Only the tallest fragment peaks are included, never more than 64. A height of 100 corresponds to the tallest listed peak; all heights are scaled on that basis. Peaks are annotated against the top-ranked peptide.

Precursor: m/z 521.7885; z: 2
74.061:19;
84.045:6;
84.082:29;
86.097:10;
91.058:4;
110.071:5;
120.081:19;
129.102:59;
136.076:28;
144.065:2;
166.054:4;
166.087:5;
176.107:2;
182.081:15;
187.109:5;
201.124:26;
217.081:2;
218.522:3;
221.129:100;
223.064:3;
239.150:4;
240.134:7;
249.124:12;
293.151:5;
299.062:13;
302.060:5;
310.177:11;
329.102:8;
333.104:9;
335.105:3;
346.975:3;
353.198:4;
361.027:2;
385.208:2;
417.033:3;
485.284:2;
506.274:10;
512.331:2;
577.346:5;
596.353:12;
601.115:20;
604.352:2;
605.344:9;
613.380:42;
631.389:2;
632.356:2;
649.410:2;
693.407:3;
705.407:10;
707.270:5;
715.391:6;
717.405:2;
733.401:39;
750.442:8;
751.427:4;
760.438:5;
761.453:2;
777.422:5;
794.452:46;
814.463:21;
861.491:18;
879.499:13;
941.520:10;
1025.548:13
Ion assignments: 182.081 (y1), 310.177 (y2), 693.407 (y5), 794.452 (y6), 941.520 (y7), 249.124 (b2), 506.274 (b4), 605.344 (b5), 733.401 (b6), 861.491 (b7), 293.151 (y2-NH3), 777.422 (y6-NH3), 715.391 (b6-H2O), 74.061 (a1), 221.129 (a2), 577.346 (a5), 705.407 (a6), 485.284 (int TRVQ), 512.331 (int RVQK), 84.045 (imm. Q-NH3), 84.082 (imm. K-NH3), 120.081 (imm. F), 136.076 (imm. Y)
Best match: TFTRVQKY
How sure: 99%
Elemental formula: C48H75N13O13 | Calculated monoisotopic mass: 1041.5607 Da | Precursor error: +1.6 ppm | Matched intensity: 54% | Protein's organism: Homo sapiens

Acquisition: The sample was sourced from Homo sapiens. The study maps the MHC class I immunopeptidome of human melanoma to identify tumor antigens for immunotherapy. HLA class I-bound peptides were immunopurified and sequenced by LC-MS/MS, and the peptides were identified against sample-specific databases built from RNA-sequencing. The deposited runs come from several melanoma samples (cell lines or tumor tissues), each injected once or twice, with no treatment groups. Sample conditions: extract: MHC class I immunoprecipitated peptides. No protease was added before measurement. These spectra were measured on orbitrap.